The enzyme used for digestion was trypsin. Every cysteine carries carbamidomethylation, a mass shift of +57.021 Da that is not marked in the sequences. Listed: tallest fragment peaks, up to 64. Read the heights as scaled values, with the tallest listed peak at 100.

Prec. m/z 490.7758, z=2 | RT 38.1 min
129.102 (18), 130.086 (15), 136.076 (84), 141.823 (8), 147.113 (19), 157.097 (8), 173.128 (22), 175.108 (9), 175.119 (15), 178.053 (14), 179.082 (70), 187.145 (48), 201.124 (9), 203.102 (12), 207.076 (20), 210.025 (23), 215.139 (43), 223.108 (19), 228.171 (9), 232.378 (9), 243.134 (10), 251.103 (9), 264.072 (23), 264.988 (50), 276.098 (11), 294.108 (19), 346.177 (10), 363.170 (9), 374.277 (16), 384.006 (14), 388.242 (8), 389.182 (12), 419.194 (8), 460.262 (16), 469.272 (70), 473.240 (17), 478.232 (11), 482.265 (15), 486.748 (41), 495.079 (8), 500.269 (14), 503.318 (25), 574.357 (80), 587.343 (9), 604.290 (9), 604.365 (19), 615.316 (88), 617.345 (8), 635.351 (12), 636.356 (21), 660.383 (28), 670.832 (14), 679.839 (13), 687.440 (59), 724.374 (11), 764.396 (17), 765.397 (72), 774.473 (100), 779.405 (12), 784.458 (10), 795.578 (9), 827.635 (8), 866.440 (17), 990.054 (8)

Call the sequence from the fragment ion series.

In neutral form, the 2+ precursor at m/z 490.7758 has a mass of 979.537 Da.

y ladder, starting at 19.018 for water plus a proton, read from the C-terminus:
y1 147.113: +128.095 = K
y3 374.277: +227.164 = a gap that fits K + V (order open)
y4 503.318: +129.041 = E
y5 574.357: +71.039 = A
y6 687.440: +113.083 = L/I
y7 774.473: +87.033 = S
End of the y ladder to MH+: 206.07 = Y with the terminal +43.01

b series, read from the N-terminus, beginning at a proton (1.007):
b1 207.076: +206.069 = Y with the terminal +43.01
b2 294.108: +87.032 = S
b4 478.232: +184.124 = a gap that fits A + L/I (order open)

Putting the steps together: [Carbamyl]-YSLAE<gap 227.164>K. This is not a full sequence. Any L could be I.

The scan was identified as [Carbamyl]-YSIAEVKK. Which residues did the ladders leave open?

VK weighs 227.163, for the gap of 227.164.
Whole peptide: calculated 979.534 Da, measured 979.537.

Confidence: 85%
Identified fragments:
- y1-18, 129.102
- y1-17, 130.086
- immonium Y, 136.076
- y1, 147.113
- a1, 179.082
- b1, 207.076
- b2-18, 276.098
- b2, 294.108
- y3, 374.277
- b3-18, 389.182
- b4, 478.232
- precursor-17^2+, 482.265
- y4, 503.318
- y5, 574.357
- y6, 687.440
- y7, 774.473